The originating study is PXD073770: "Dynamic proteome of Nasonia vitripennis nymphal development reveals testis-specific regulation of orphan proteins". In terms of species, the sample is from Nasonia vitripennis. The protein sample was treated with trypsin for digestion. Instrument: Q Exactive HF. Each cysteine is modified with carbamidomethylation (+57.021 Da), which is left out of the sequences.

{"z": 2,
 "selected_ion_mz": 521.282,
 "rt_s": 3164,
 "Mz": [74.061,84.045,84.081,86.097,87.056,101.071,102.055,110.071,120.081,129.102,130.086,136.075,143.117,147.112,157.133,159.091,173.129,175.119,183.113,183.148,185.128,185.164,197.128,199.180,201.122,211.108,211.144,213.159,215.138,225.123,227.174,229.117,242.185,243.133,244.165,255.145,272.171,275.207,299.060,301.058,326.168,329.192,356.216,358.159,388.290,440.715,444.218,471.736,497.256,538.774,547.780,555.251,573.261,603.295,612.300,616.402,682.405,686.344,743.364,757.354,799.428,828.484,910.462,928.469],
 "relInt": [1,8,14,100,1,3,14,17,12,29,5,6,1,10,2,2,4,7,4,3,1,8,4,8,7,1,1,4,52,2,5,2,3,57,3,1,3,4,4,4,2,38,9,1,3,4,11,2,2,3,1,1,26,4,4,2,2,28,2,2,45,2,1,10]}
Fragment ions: y1 = 175.119, y2 = 272.171, y3 = 329.192, y4 = 444.218, y5 = 573.261, y6 = 686.344, y7 = 799.428, y8 = 928.469, b2 = 243.133, b3 = 356.216, y2-NH3 = 255.145, y5-H2O = 555.251, y8-H2O = 910.462, b2-H2O = 225.123, a2 = 215.138, int. LL-CO = 199.180, int. LL = 227.174, int. LED = 358.159, Imm-E-H2O = 84.045, Imm-L/I = 86.097, Imm-E = 102.055
Peptide: LELLEDGPR
Confidence in the match: 0.99
Mods: none; Calculated monoisotopic mass: 1040.5502 Da; Backbone bonds with an ion: 8 of 8; Source protein: Chitinase (A0A7M7QHC3); Protein's organism: Nasonia vitripennis; Precursor neutral mass: 1040.549 Da; Residues the ladder does not order: none